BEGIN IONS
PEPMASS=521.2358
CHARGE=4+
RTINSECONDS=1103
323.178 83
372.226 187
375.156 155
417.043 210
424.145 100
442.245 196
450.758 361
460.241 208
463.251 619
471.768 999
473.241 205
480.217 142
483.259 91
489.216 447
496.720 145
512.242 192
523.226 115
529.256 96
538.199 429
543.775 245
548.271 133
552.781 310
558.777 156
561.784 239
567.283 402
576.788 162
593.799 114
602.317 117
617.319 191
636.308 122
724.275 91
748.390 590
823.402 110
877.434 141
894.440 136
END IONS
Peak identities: {"b8-98(2+)": 489.216, "b8(2+)": 538.199, "y10-18(2+)": 552.781, "y10(2+)": 561.784, "b4-98": 460.241, "y3": 372.226, "b6-98(2+)": 375.156, "y8-17": 877.434, "y8": 894.440, "y7": 823.402, "b6(2+)": 424.145, "y4-17": 483.259, "b3-98": 323.178}
Assignment: RPS(+79.97)HC(+57.02)ELDLAEGHQPQK, 99%
Modifications: phosphorylation on S3 and carbamidomethylation on C5
Chemical formula: C83H133N28O31PS
Intensity explained: 32%
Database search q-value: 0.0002

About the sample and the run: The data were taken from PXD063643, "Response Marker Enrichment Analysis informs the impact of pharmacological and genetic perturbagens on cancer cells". The analysed material came from Homo sapiens. Experimental condition: strain: P31/FUJ; material: acute myeloid leukaemia cell line cells; health: acute myeloid leukaemia; treatment: cytarabine; dose: 2 µM; time: 6 h; extract: phosphopeptide enrichment (TiO2). Cleavage enzyme: trypsin. Tandem mass spectra were obtained on Q Exactive.